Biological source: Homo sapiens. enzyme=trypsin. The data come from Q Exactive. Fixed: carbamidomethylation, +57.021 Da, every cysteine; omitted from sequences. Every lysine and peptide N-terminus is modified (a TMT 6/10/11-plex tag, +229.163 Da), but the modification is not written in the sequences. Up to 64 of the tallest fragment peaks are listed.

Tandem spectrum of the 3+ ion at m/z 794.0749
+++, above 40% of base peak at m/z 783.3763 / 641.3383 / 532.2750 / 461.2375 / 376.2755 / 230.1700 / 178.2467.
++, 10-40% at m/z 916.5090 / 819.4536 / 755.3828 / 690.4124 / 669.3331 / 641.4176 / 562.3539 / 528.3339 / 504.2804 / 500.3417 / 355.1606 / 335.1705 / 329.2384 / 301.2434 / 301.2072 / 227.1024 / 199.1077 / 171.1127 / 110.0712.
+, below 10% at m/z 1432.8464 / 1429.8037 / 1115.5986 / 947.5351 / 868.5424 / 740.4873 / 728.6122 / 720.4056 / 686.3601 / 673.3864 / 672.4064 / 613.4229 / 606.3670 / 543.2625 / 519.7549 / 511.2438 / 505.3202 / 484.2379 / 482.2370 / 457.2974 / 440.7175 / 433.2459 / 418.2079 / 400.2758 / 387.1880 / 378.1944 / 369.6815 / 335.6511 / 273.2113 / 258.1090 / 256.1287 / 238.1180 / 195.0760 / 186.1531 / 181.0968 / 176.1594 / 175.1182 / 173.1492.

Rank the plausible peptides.
ACAHNPTGIDPTPEQWK
Assignment confidence: 99%

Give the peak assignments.
- 230.1700: intact tag
- 641.3383: a4
- 783.3763: b5
- 532.2750: b3
- 376.2755: y1
- 461.2375: b2
- 110.0712: imm H
- 669.3331: b4
- 562.3539: y2
- 335.1705: b4^2+
- 504.2804: a3
- 916.5090: y5
- 690.4124: y3
- 199.1077: int(PT)
- 355.1606: int(PEQ)
- 227.1024: int(PE)
- 819.4536: y4
- 171.1127: int(GI)
- 755.3828: a5
- 301.2072: b1
- 181.0968: int(PT-18)
- 433.2459: a2
- 238.1180: int(PTG-18)
- 482.2370: b7-18^2+
- 673.3864: y3-17
- 256.1287: int(PTG)
- 273.2113: a1
- 519.7549: b8^2+
- 387.1880: int(TGID)
- 440.7175: b6^2+
- 258.1090: int(EQ)
- 484.2379: int(PTGID)
- 511.2438: b8-17^2+
- 672.4064: y3-18

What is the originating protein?
Aspartate aminotransferase, cytoplasmic (GOT1, P17174), residues 191 to 207.

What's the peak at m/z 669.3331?
m/z: 669.3331 | Ion: b4 | Description: the first 4 residues (ACAH), charge 1+

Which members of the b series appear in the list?
b1, b2, b3, b4, b5, b6 and b8.

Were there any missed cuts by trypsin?
There are none.